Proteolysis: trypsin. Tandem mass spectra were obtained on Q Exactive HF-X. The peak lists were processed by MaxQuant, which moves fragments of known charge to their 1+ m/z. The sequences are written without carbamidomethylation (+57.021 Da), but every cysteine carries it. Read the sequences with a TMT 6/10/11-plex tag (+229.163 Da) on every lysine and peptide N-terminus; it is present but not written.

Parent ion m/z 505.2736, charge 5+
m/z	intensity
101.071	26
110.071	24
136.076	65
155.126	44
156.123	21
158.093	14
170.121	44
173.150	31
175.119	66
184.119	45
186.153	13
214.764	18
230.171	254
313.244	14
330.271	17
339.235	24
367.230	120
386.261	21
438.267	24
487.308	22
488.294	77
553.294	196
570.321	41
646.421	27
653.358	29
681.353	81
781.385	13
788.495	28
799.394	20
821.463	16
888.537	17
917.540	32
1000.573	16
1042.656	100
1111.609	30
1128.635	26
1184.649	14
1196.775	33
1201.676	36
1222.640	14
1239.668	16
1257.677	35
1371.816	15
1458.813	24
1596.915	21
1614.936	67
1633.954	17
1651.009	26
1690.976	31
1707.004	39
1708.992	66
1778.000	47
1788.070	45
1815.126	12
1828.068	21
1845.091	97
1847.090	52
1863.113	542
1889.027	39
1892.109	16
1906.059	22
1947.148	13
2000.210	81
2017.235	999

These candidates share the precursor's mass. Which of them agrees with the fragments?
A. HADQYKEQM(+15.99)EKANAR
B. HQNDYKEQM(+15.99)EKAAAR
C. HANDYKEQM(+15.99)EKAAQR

Answer: A
b and y ions matched in the spectrum: 9 for A, 3 for B and 4 for C.

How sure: 99%
Ion assignments: tag ion at 230.171, b3 at 553.294, b1 at 367.230, b4 at 681.353, y10-CH4SO at 1614.936, y1 at 175.119, imm(Y) at 136.076, y11-CH4SO at 1778.000, b1++ at 184.119, b6 at 1201.676, y9-CH4SO at 1257.677, y6 at 917.540, a4 at 653.358, y5 at 788.495, y8-CH4SO at 1128.635, imm(Q) at 101.071, a1 at 339.235, imm(H) at 110.071, b2 at 438.267, y12-CH4SO at 1906.059, y7-CH4SO at 1000.573, y1-NH3 at 158.093, b6-NH3 at 1184.649